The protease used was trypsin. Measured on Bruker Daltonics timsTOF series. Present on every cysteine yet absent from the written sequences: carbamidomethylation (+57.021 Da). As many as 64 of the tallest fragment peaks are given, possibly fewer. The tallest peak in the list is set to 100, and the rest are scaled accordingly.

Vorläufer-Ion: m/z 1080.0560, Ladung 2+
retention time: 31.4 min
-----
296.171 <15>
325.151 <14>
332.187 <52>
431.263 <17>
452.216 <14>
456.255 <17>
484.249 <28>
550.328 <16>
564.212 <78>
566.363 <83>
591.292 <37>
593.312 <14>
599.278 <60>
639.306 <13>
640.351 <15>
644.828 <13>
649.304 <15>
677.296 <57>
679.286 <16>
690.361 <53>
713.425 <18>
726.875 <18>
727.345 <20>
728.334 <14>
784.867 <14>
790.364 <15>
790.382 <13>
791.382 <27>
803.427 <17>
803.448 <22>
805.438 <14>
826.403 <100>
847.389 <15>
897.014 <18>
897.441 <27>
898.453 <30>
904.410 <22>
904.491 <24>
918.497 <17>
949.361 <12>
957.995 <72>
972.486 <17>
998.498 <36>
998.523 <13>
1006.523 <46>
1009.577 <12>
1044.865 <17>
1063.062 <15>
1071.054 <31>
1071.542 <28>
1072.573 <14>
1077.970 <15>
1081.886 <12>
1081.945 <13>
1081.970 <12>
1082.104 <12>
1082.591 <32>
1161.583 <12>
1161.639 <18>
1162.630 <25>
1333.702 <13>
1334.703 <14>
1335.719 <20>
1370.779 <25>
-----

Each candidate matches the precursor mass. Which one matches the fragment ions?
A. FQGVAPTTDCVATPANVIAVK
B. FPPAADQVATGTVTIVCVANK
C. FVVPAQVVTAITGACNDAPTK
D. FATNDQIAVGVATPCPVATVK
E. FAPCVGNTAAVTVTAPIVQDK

Answer: B

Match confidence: secure, 99%
Ion assignments:
* 332.187 = y3
* 431.263 = y4
* 591.292 = y5
* 690.361 = y6
* 803.448 = y7
* 904.491 = y8
* 1161.639 = y11
* 1333.702 = y13
* 957.995 = y19++
* 1006.523 = y20++
* 484.249 = b5
* 599.278 = b6
* 727.345 = b7
* 826.403 = b8
* 897.441 = b9
* 998.498 = b10
* 1071.054 = parent-H2O++
* 1071.542 = parent-NH3++
* 898.453 = b9 M+1
* 1334.703 = y13 M+1